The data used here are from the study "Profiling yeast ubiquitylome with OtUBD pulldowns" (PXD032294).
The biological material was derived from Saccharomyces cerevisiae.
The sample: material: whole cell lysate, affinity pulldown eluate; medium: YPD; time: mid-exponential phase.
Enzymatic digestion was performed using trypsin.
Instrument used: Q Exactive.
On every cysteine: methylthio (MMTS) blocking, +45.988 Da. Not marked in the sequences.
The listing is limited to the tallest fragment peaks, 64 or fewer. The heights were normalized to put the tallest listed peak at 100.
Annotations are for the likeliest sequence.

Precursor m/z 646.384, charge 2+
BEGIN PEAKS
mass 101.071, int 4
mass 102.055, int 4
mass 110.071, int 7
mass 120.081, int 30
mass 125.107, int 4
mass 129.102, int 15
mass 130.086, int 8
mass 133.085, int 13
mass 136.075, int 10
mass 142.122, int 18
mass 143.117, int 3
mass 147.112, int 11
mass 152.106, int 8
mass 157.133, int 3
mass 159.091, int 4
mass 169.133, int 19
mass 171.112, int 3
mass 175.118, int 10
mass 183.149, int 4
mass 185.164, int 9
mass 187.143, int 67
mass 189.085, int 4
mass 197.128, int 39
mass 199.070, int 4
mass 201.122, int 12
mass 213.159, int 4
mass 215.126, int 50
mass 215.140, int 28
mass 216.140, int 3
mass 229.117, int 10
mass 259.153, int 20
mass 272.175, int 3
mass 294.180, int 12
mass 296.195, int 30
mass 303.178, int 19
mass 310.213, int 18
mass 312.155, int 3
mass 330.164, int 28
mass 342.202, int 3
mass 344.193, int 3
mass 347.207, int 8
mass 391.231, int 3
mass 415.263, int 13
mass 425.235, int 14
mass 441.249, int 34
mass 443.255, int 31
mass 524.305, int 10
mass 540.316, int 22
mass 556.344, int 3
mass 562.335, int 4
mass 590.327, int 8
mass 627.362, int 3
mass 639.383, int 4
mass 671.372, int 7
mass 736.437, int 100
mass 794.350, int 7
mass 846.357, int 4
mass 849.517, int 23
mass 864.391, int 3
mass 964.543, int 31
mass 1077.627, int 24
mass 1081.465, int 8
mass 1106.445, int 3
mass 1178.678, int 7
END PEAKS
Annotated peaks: 147.112 [y1] | 294.180 [y2] | 441.249 [y3] | 540.316 [y4] | 639.383 [y5] | 736.437 [y6] | 849.517 [y7] | 964.543 [y8] | 1077.627 [y9] | 1178.678 [y10] | 215.140 [b2] | 443.255 [b4] | 129.102 [y1-H2O] | 130.086 [y1-NH3] | 197.128 [b2-H2O] | 310.213 [b3-H2O] | 425.235 [b4-H2O] | 187.143 [a2] | 201.122 [internal LD-CO] | 229.117 [internal LD] | 296.195 [internal PVV] | 312.155 [internal TLD-H2O] | 330.164 [internal TLD] | 342.202 [internal LDI] | 120.081 [immonium F]
Assignment: LTLDIPVVFFK
Confidence: 99%
Mods: none; Chemical formula: C65H102N12O15; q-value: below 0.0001; Measured neutral mass: 1290.753 Da